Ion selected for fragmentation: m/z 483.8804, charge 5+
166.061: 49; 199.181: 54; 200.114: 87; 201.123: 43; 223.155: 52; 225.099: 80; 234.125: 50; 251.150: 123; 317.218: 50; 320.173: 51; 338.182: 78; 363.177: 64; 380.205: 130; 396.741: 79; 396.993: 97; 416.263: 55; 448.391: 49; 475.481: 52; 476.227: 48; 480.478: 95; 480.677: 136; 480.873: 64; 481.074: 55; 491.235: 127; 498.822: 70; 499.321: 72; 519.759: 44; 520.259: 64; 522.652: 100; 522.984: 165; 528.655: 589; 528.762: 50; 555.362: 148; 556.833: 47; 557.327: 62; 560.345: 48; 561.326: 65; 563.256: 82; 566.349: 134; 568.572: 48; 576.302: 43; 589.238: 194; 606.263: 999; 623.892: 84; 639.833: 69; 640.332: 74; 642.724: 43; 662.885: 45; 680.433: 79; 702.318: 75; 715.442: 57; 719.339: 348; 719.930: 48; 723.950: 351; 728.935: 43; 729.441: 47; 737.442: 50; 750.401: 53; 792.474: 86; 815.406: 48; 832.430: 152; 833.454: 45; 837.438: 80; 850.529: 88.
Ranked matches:
1) (+43.01)-RYQDIIHSIHLARKPNLGLK [very strong]
Monoisotopic mass: 2414.3659 Da | Precursor error: -0.1 ppm | Cleavages seen: 12 of 19 | Species: Homo sapiens | Measured neutral mass: 2414.366 Da
Peak annotations:
166.061: 49 [n/a]; 199.181: 54 [n/a]; 200.114: 87 [b(1)]; 201.123: 43 [internal-SI]; 223.155: 52 [internal-IH-28]; 225.099: 80 [internal-HS]; 234.125: 50 [n/a]; 251.150: 123 [internal-IH]; 317.218: 50 [y(3)]; 320.173: 51 [internal-IHS-18]; 338.182: 78 [internal-IHS]; 363.177: 64 [b(2)]; 380.205: 130 [n/a]; 396.741: 79 [n/a]; 396.993: 97 [n/a]; 416.263: 55 [y(11)^3]; 448.391: 49 [n/a]; 475.481: 52 [n/a]; 476.227: 48 [n/a]; 480.478: 95 [parent-17^5]; 480.677: 136 [parent-17^5 13C]; 480.873: 64 [parent-17^5 13C2]; 481.074: 55 [parent-17^5 13C3]; 491.235: 127 [b(3)]; 498.822: 70 [y(9)^2]; 499.321: 72 [y(9)^2 13C]; 519.759: 44 [b(8)-18^2]; 520.259: 64 [n/a]; 522.652: 100 [n/a]; 522.984: 165 [n/a]; 528.655: 589 [y(14)^3]; 528.762: 50 [b(8)^2]; 555.362: 148 [y(10)^2]; 556.833: 47 [n/a]; 557.327: 62 [n/a]; 560.345: 48 [n/a]; 561.326: 65 [n/a]; 563.256: 82 [n/a]; 566.349: 134 [y(15)^3]; 568.572: 48 [n/a]; 576.302: 43 [b(9)-18^2]; 589.238: 194 [b(4)-17]; 606.263: 999 [b(4)]; 623.892: 84 [y(11)^2]; 639.833: 69 [n/a]; 640.332: 74 [n/a]; 642.724: 43 [n/a]; 662.885: 45 [n/a]; 680.433: 79 [y(12)^2]; 702.318: 75 [b(5)-17]; 715.442: 57 [y(13)-17^2]; 719.339: 348 [n/a]; 719.930: 48 [n/a]; 723.950: 351 [y(13)^2]; 728.935: 43 [n/a]; 729.441: 47 [n/a]; 737.442: 50 [n/a]; 750.401: 53 [n/a]; 792.474: 86 [y(14)^2]; 815.406: 48 [b(6)-17]; 832.430: 152 [b(6)]; 833.454: 45 [n/a]; 837.438: 80 [n/a]; 850.529: 88 [n/a].

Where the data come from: Sample species: Homo sapiens. The proteins underwent trypsin digestion. How were the ions fragmented? By HCD.